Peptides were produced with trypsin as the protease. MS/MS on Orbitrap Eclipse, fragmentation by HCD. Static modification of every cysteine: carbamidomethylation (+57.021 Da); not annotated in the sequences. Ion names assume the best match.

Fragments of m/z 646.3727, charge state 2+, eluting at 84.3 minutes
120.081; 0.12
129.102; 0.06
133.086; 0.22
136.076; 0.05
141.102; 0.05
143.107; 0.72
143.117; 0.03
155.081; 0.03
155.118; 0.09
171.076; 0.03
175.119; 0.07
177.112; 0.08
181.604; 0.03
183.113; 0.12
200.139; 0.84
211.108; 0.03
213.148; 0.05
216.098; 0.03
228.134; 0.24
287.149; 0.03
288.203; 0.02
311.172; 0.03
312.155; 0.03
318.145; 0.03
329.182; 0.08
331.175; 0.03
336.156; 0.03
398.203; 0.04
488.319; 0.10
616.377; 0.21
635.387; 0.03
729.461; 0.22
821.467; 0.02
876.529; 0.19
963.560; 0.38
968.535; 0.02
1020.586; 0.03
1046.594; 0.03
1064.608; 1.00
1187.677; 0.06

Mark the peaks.
y(9)	1064.608
a(2)	200.139
y(8)	963.560
b(2)	228.134
y(6)	729.461
y(5)	616.377
y(7)	876.529
immonium F	120.081
y(4)	488.319
b(3)	329.182
y(1)	175.119
b(4)-18	398.203
y(9)-18	1046.594
b(3)-18	311.172
TSF internal	336.156
b(3)-17	312.155
TSF-18 internal	318.145
b(2)-17	211.108
QS internal	216.098
y(2)	288.203

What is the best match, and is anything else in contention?
NITSFIQSLLR
Confidence in the match: secure
Other contenders: none in contention